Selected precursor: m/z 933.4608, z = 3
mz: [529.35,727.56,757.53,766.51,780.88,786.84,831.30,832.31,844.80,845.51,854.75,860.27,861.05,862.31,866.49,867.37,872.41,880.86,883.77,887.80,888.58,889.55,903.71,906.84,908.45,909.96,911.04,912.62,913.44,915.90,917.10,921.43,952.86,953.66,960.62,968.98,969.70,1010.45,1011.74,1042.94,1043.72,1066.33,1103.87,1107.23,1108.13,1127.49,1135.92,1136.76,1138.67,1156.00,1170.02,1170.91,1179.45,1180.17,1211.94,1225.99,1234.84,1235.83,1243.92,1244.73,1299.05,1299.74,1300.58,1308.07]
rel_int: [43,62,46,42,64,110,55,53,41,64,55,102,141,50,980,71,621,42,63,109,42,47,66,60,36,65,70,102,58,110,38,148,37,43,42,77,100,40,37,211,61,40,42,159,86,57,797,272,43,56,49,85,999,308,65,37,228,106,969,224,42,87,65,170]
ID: ALQESGEM[Oxidation]YLETIYVLSQTHTNVR
Estimated confidence: 99%
Formula: C121H192N32O42S | Mass error: +0.5 ppm | Matched intensity: 51% | Cleavages seen: 11 of 23 | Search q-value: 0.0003 | Protein: Iron (Metal) dependent repressor, DtxR family (SAMN02745229_00084, A0A1M5PSE2) | Species: Butyrivibrio fibrisolvens | Neutral mass: 2797.361 Da | Residues whose order the peaks leave open: A1-L2, T12-Q18, T19-R24
Peak identities: 727.56 y6, 766.51 y13^2, 887.80 y15^2, 968.98 y16^2, 1042.94 y17^2, 1107.23 y18^2, 1135.92 y19^2, 1179.45 y20^2, 1243.92 y21^2, 1308.07 y22^2, 529.35 b5, 862.31 b8, 1138.67 b10, 1299.74 y11-H2O, 1234.84 y21-H2O^2, 872.41 b15^2 or y22^3, 1300.58 y11-H2O iso1

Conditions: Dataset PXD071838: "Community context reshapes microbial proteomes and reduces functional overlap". The protein sample was treated with trypsin for digestion. Fragmentation was carried out by CID. Fragment masses are of low resolution, good to about 0.5 m/z.